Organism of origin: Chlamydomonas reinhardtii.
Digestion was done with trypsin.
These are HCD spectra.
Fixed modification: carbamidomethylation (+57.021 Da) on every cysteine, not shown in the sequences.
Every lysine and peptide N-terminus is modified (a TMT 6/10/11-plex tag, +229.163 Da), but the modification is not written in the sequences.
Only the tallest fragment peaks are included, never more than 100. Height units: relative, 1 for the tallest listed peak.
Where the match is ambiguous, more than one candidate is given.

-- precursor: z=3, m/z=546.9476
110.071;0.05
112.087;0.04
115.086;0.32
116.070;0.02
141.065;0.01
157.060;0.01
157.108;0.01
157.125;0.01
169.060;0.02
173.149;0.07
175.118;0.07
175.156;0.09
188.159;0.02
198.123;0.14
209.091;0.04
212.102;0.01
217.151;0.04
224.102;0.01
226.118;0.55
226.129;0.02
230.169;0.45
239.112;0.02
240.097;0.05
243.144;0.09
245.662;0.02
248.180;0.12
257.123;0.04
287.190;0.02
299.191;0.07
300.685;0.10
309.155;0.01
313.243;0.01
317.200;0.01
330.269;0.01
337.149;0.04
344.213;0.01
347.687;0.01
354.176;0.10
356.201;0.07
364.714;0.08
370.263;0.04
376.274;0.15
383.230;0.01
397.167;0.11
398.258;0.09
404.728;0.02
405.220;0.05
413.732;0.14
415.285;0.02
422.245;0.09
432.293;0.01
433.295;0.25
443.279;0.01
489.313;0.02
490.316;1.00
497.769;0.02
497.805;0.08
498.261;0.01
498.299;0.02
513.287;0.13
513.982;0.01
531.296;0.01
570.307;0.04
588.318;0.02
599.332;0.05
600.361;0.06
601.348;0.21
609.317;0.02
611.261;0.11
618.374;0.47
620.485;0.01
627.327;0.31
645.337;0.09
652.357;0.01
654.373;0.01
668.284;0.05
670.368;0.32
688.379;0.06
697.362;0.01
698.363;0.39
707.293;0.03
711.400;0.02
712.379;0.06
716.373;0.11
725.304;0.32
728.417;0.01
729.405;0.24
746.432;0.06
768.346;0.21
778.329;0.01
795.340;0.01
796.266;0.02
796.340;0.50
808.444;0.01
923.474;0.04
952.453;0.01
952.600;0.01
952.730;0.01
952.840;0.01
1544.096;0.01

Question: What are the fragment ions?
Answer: y1 +K 376.274; y2 +G 433.295; y2++ 217.151; y3 +G 490.316; y3++ 245.662; y4 +Q 618.374; y5 +Q 746.432; y6++ +P 422.245; b1 +S(ph) 397.167; b3 +VD 611.261; b4 +G 668.284; b5 +G 725.304; b6 +A 796.340; y2-H2O 415.285; y4-H2O 600.361; y4-NH3 601.348; y5-NH3 729.405; y6-NH3++ 413.732; b2-H3PO4 398.258; b3-H3PO4 513.287; b4-H3PO4 570.307; b5-H3PO4 627.327; b5-H2O 707.293; b6-H3PO4 698.363; b6-H2O 778.329; b8-H3PO4 923.474; a6 768.346; internal PQ-CO 198.123; internal PQ 226.118; internal QQ 257.123; internal PQQ 354.176; whole tag 230.169

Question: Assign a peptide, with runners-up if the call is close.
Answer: S(ph)VDGGAPQQGGK (99%)

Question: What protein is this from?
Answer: Uncharacterized protein (CHLRE_12g489250v5, A0A2K3D268), residues 1890 to 1901.

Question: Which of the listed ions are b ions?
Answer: b1, b3, b4, b5 and b6.